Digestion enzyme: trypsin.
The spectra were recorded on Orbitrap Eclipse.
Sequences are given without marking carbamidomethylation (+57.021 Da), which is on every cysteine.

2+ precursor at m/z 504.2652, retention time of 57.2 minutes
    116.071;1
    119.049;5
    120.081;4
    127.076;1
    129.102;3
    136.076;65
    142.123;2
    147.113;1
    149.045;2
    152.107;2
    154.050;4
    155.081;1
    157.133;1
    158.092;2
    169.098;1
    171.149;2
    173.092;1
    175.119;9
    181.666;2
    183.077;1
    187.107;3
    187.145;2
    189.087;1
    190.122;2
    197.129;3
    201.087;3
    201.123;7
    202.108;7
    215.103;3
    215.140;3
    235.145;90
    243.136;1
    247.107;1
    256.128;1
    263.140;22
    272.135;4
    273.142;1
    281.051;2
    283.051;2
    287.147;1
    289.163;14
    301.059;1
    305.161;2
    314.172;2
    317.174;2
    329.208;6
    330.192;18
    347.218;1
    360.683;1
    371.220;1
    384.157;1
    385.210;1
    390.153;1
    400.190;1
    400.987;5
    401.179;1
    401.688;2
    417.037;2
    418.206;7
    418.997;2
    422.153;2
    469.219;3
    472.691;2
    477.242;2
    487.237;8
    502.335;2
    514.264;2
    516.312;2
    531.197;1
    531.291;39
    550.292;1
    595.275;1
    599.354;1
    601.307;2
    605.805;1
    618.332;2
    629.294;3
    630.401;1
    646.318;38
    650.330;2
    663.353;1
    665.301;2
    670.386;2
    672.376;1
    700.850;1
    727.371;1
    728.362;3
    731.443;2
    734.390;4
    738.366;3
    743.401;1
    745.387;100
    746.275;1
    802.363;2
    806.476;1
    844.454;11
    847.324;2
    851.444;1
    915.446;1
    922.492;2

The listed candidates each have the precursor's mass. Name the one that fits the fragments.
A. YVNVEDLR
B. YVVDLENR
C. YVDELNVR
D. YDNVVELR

The answer is B, YVVDLENR. Compare the matched b and y ions: 4 for A, 8 for B, 4 for C and 3 for D.

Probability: 90%
Fragment ions: Imm-Y (136.076), y1-NH3 (158.092), y1 (175.119), internal VD-CO (187.107), internal VD (215.103), internal LE-CO (215.140), a2 (235.145), internal LE (243.136), b2 (263.140), y2-NH3 (272.135), y2 (289.163), internal VVD (314.172), y3-NH3 (401.179), y3 (418.206), y4-NH3 (514.264), y4 (531.291), y5-NH3 (629.294), y5 (646.318), y6-H2O (727.371), y6-NH3 (728.362), y6 (745.387), y7 (844.454)